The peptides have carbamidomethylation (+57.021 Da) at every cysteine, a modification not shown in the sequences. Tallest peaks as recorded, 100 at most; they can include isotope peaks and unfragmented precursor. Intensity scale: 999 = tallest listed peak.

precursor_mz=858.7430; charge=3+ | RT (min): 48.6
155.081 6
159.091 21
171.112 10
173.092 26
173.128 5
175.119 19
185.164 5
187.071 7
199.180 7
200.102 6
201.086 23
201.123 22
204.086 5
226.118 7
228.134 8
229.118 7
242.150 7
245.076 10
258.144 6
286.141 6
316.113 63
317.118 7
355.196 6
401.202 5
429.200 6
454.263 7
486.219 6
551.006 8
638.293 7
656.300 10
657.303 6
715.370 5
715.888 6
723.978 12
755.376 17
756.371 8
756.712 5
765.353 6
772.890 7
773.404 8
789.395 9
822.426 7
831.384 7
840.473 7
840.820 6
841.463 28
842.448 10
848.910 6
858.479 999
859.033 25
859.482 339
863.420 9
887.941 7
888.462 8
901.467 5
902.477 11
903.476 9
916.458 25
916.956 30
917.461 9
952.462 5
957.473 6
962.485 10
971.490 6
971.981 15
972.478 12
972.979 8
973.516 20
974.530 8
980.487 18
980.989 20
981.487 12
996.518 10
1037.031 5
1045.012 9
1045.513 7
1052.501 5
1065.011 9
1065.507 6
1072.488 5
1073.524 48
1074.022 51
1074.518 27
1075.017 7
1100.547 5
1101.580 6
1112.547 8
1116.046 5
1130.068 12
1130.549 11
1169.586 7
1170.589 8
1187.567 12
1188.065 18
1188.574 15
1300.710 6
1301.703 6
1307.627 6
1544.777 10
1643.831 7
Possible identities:
#1 AEDLGEQGMVDEAQKALEEAEALK, probability 99%
Calculated monoisotopic mass: 2573.2167 Da | Intensity explained: 28% | Bond coverage: 14 of 23 | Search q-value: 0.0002 | Precursor neutral mass: 2573.207 Da | Residues whose order the peaks leave open: A1-E2, A13-K15, E18-K24
Annotated peaks: 171.112 -> int LG, 173.092 -> a2, 187.071 -> int GE, 200.102 -> int AQ, 201.086 -> b2, 201.123 -> int DL-CO, 229.118 -> int DL, 245.076 -> int ED, 286.141 -> int DLG, 316.113 -> b3, 317.118 -> b3 iso1, 401.202 -> a4, 429.200 -> b4, 486.219 -> b5, 715.370 -> y13(2+), 772.890 -> y14(2+), 789.395 -> y7, 822.426 -> y15(2+), 887.941 -> y16(2+), 902.477 -> y8, 903.476 -> y8 iso1, 916.458 -> y17(2+), 916.956 -> y17(2+) iso1, 917.461 -> y17(2+) iso2, 971.490 -> y18-H2O(2+), 971.981 -> y18-NH3(2+), 972.478 -> y18-NH3(2+) iso1, 972.979 -> y18-NH3(2+) iso2, 973.516 -> y9, 980.487 -> y18(2+), 980.989 -> y18(2+) iso1, 981.487 -> y18(2+) iso2, 1045.012 -> y19(2+), 1045.513 -> y19(2+) iso1, 1065.011 -> y20-NH3(2+), 1065.507 -> y20-NH3(2+) iso1, 1073.524 -> y20(2+), 1074.022 -> y20(2+) iso1, 1074.518 -> y20(2+) iso2, 1075.017 -> y20(2+) iso3, 1130.068 -> y21(2+), 1187.567 -> y22(2+), 1188.065 -> y22(2+) iso1, 1188.574 -> y22(2+) iso2, 1300.710 -> y12, 1301.703 -> y12 iso1, 1544.777 -> y14, 1643.831 -> y15

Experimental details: Sample from Nicotiana benthamiana. Sample details: material: leaf; treatment: AZD-8055 (TOR inhibitor); dose: 10 µM. The enzyme used for digestion was trypsin. Measured on Q Exactive (HCD).